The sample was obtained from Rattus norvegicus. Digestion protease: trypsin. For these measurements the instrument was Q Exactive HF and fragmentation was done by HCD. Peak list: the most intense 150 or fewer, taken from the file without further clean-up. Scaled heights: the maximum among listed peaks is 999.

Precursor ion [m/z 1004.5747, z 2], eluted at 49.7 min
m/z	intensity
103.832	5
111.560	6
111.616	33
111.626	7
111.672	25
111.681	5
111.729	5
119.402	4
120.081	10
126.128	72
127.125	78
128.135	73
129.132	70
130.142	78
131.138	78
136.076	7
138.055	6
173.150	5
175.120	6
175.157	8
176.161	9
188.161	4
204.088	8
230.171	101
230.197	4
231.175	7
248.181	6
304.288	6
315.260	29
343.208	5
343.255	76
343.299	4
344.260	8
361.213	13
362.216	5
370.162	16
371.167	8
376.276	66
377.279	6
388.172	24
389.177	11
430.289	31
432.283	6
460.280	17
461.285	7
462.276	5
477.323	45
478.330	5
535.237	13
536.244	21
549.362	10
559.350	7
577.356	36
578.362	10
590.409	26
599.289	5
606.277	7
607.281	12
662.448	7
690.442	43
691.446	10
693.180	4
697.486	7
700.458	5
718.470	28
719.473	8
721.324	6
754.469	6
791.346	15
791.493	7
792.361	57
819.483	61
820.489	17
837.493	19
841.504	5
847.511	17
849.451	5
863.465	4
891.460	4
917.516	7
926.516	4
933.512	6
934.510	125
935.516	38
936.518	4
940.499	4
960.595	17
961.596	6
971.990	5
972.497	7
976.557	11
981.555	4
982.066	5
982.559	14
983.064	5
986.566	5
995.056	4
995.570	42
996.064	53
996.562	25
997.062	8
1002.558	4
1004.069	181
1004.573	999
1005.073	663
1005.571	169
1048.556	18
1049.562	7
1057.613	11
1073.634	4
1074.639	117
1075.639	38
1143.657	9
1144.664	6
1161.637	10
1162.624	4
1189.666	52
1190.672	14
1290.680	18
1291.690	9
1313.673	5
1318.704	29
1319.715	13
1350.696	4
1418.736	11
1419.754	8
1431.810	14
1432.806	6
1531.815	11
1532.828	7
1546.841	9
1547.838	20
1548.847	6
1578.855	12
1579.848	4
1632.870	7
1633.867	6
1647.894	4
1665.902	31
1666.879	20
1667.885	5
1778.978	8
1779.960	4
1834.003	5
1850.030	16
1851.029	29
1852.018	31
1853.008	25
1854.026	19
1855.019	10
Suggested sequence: [TMT6plex]-ISFLEN[Deamidated]NLEQLTK[TMT6plex]
Probability: 99%
Other contenders: n/a
Formula: C85[13C]8H152N18[15N]2O28; Monoisotopic mass: 2007.1294 Da; Mass error: +2.7 ppm; Matched intensity: 79%; Bond coverage: 12 of 12; Order not fixed by the main ion series: none
Fragment matches: 376.276 y1 +K[TMT6plex]; 477.323 y2 +T; 590.409 y3 +L; 718.470 y4 +Q; 847.511 y5 +E; 960.595 y6 +L; 1074.639 y7 +N; 1189.666 y8 +N[Deamidated]; 1318.704 y9 +E; 1578.855 y11 +FL; 1665.902 y12 +S; 343.255 b1 +[TMT6plex]-I; 430.289 b2 +S; 577.356 b3 +F; 690.442 b4 +L; 819.483 b5 +E; 934.510 b6 +N[Deamidated]; 1048.556 b7 +N; 1161.637 b8 +L; 1290.680 b9 +E; 1418.736 b10 +Q; 1531.815 b11 +L; 1632.870 b12 +T; 700.458 y4-18; 1057.613 y7-17; 1647.894 y12-18; 559.350 b3-18; 315.260 a1; 549.362 a3; 662.448 a4; 791.493 a5; 995.570 prec-18^2; 1004.573 prec^2; 120.081 imm. F; 230.171 cleaved tag; 126.128 reporter ion; 127.125 reporter ion; 128.135 reporter ion; 129.132 reporter ion; 130.142 reporter ion; 131.138 reporter ion; 231.175 cleaved tag iso1; 344.260 b1 iso1; 377.279 y1 iso1; 478.330 y2 iso1; 578.362 b3 iso1; 691.446 b4 iso1; 719.473 y4 iso1; 820.489 b5 iso1; 935.516 b6 iso1; 936.518 b6 iso2; 961.596 y6 iso1; 996.064 prec-18^2 iso1; 996.562 prec-18^2 iso2; 997.062 prec-18^2 iso3; 1005.073 prec^2 iso1; 1005.571 prec^2 iso2; 1049.562 b7 iso1; 1075.639 y7 iso1; 1190.672 y8 iso1; 1291.690 b9 iso1; 1319.715 y9 iso1; 1532.828 b11 iso1; 1579.848 y11 iso1; 1633.867 b12 iso1